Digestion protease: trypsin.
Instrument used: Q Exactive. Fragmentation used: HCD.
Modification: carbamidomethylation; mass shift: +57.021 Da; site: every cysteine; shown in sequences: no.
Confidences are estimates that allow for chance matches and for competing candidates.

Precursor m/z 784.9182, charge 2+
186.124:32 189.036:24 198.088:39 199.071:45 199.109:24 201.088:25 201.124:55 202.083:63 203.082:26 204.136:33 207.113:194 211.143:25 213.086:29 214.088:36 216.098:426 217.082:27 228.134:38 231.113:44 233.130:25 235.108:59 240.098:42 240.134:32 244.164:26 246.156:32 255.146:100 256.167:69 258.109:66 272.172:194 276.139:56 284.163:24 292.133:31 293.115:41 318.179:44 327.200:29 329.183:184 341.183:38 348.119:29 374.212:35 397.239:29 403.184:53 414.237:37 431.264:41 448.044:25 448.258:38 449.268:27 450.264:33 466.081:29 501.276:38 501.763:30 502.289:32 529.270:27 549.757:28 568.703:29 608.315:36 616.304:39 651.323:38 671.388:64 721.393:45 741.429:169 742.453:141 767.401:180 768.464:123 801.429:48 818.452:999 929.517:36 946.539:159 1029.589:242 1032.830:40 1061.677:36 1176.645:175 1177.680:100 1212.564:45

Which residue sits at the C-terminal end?
R (arginine).

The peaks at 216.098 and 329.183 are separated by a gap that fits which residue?
The step is 113.085; leucine or isoleucine (L/I) has residue mass 113.084 and matches it.

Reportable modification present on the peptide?
Yes, report oxidation on M5.

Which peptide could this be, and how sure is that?
TNLFM[+15.9949]KPIFSQAR (secure)

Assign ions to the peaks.
* 818.452 = y7
* 216.098 = b2
* 1029.589 = y9-CH4SO
* 329.183 = b3
* 1176.645 = y10-CH4SO
* 946.539 = y8
* 801.429 = y7-NH3
* 199.071 = b2-NH3
* 721.393 = y6
* 198.088 = b2-H2O
* 608.315 = y5
* 929.517 = y8-NH3
* 374.212 = y3
* 246.156 = y2

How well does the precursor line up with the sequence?
Since the calculated m/z is 784.9163, the error works out to +2.4 ppm.

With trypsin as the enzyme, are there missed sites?
No.

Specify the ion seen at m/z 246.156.
The peak at m/z 246.156 is the ion y2, which here means the last 2 residues (AR), charge 1+.